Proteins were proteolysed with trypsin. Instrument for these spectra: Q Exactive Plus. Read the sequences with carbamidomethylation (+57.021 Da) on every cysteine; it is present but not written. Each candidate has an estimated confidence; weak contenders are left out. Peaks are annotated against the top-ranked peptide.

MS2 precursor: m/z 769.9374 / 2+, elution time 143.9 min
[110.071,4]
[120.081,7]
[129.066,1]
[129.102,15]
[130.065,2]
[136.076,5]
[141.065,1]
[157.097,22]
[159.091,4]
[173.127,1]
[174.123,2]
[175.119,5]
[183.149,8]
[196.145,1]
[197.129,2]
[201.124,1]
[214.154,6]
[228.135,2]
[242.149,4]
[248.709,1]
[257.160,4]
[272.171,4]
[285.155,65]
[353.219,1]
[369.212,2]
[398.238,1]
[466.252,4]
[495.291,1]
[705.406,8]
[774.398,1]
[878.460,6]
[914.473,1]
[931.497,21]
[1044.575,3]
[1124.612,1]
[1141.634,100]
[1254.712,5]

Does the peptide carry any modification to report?
Negative.

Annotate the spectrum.
175.119: y1+, 705.406: y6+, 931.497: y8+, 466.252: y8++, 1044.575: y9+, 1141.634: y10+, 1254.712: y11+, 157.097: b2+, 285.155: b3+, 398.238: b4+, 495.291: b5+, 914.473: y8-NH3+, 1124.612: y10-NH3+, 129.102: a2+, 257.160: a3+, 214.154: int(QI-CO), 228.135: int(VQ), 242.149: int(QI), 120.081: F immonium

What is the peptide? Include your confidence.
GVQIPLPEGINFVR - 99%

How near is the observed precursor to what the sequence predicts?
The m/z should be 769.9381 in theory, so the error is -0.9 ppm.

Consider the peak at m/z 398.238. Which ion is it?
Assignment for m/z 398.238: b4+, i.e. the first 4 residues (GVQI), charge 1+.

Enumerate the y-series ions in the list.
y1, y6, y8, y9, y10 and y11.

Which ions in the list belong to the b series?
b2, b3, b4 and b5.